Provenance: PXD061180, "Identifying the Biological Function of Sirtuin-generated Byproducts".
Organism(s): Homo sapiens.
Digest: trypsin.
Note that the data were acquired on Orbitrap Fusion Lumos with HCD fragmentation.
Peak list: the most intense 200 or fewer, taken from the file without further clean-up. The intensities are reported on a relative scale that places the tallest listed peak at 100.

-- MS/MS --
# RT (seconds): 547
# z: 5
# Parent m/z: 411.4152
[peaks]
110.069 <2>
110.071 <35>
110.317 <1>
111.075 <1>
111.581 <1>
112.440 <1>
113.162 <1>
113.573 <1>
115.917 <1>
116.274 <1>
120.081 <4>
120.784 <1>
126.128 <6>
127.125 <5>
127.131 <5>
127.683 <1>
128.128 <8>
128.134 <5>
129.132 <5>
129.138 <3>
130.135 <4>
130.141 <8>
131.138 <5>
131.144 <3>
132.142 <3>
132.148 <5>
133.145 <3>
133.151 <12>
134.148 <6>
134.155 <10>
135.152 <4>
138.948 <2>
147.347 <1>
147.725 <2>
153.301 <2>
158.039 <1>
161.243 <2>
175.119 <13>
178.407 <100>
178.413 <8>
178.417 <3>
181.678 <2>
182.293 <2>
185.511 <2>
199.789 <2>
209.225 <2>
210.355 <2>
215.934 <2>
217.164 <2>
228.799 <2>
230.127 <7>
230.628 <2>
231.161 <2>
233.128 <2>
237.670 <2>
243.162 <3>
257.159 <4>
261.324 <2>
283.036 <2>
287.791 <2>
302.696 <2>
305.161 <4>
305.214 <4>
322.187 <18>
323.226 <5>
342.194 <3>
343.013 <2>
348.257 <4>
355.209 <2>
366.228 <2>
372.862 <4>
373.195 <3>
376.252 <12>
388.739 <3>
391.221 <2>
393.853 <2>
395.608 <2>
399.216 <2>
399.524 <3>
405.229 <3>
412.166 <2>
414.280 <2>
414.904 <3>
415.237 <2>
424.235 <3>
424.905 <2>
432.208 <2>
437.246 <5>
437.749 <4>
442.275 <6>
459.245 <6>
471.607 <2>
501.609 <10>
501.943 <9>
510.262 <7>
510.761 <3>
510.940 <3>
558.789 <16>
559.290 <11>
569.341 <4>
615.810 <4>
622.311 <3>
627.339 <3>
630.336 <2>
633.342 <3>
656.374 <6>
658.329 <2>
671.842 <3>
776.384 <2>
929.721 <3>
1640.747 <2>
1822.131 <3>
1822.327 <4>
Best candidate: [TMTpro]-RM[Oxidation]NTNPSRGPYHFR [near certain]
Monoisotopic mass: 2052.0397 Da; Protein: Large ribosomal subunit protein uL13 (RPL13A, P40429); Position in protein: 61-74; Organism: Homo sapiens; Order not fixed by the main ion series: M2-T4, S7-R8, G9-P10
What each peak is:
  110.07 immonium H
  111.08 immonium H+i
  120.08 immonium F
  126.13 reporter ion
  127.13 reporter ion
  127.13 reporter ion
  128.13 reporter ion
  128.13 reporter ion
  129.13 reporter ion
  129.14 reporter ion
  130.14 reporter ion
  130.14 reporter ion
  131.14 reporter ion
  131.14 reporter ion
  132.14 reporter ion
  132.15 reporter ion
  133.15 reporter ion
  133.15 reporter ion
  134.15 reporter ion
  134.16 reporter ion
  135.15 reporter ion
  175.12 y1
  230.13 y3^2
  230.63 y3^2+i
  231.16 b1^2
  305.16 y2-NH3
  305.21 tag ion
  322.19 y2
  372.86 y9^3
  373.20 y9^3+i
  459.25 y3
  510.26 y8^2
  510.76 y8^2+i
  558.79 y9^2
  559.29 y9^2+i
  615.81 y10^2
  622.31 y4
  630.34 b8-H2O^2
  658.33 PSRGPY internal
  776.38 y6